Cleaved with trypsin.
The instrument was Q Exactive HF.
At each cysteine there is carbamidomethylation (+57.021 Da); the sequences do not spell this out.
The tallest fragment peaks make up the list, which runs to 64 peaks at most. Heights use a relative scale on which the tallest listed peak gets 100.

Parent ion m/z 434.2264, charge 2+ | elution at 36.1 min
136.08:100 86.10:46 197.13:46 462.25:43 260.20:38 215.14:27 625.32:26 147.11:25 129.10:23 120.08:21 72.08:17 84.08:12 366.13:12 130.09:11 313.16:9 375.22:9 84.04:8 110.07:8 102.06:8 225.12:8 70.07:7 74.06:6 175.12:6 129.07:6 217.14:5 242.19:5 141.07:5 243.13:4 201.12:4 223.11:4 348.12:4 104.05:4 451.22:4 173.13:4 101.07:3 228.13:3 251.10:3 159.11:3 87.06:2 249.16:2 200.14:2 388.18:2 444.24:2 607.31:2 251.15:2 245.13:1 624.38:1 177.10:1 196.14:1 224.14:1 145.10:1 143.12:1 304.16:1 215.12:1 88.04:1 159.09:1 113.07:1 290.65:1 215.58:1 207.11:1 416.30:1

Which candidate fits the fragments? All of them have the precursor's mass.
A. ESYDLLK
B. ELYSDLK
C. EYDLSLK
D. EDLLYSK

Answer: B

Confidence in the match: 0.99
Peak identities: 84.04 = Imm-E-H2O, 84.08 = Imm-K-NH3, 86.10 = Imm-L/I, 88.04 = Imm-D, 102.06 = a(1), 129.10 = y(1)-H2O, 130.09 = y(1)-NH3, 136.08 = Imm-Y, 147.11 = y(1), 215.14 = a(2), 223.11 = internal-YS-CO, 225.12 = b(2)-H2O, 242.19 = y(2)-H2O, 243.13 = b(2), 251.10 = internal-YS, 260.20 = y(2), 304.16 = y(5)-H2O^2+, 313.16 = y(5)^2+, 348.12 = internal-YSD-H2O, 366.13 = internal-YSD, 375.22 = y(3), 388.18 = b(3)-H2O, 444.24 = y(4)-H2O, 462.25 = y(4), 607.31 = y(5)-H2O, 625.32 = y(5)